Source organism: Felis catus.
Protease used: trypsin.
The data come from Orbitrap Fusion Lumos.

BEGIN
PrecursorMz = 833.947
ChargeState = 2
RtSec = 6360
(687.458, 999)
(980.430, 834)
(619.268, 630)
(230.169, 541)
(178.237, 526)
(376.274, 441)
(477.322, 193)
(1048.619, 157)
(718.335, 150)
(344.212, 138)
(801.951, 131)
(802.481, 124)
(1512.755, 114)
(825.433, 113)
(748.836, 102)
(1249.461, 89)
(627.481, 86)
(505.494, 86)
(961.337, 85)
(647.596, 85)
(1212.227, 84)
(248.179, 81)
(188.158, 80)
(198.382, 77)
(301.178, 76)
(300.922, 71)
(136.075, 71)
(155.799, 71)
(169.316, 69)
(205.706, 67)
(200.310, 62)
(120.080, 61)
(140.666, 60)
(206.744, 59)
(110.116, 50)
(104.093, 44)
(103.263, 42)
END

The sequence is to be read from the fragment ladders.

The precursor ion at m/z 833.947 carries charge 2+, so its neutral mass is 1665.879 Da.

y fragments, read from the C-terminus, starting with one water and one proton (19.018):
y1 376.274: +357.256 = K(+229.16)
y2 477.322: +101.048 = T
y4 687.458: +210.136 = possibly L/I + P
y5 802.481: +115.023 = D
y7 1048.619: +246.138 = possibly F + V
Gap from the last y ion to MH+: 618.27 = unidentified residues

Stepping through the b ions from the N-terminus, beginning from a proton (1.007):
b1 344.212: +343.205 = N with the terminal +229.16
b3 619.268: +275.056 = possibly C(+57.02) + D
b4 718.335: +99.067 = V
b6 980.430: +262.095 = possibly D + F, or M + M

Joining the ladders at b 718.335 and y 802.481: 147.08 = F

Reading, N- to C-terminus: (tmt)-N[275.056 Da]VFD[210.136 Da]TK(tmt) (unresolved stretches are given as masses).

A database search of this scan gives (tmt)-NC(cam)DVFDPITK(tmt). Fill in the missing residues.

- C(cam)D: calculated 275.058, observed 275.056
- PI: calculated 210.137, observed 210.136
Calculated mass 1665.880 Da; observed 1665.879 Da.

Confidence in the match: 99%
Peak identities: 120.08 is Imm-F; 230.17 is whole tag; 344.21 is b1; 376.27 is y1; 477.32 is y2; 619.27 is b3; 687.46 is y4; 718.34 is b4; 802.48 is y5; 825.43 is precursor-17^2; 980.43 is b6; 1048.62 is y7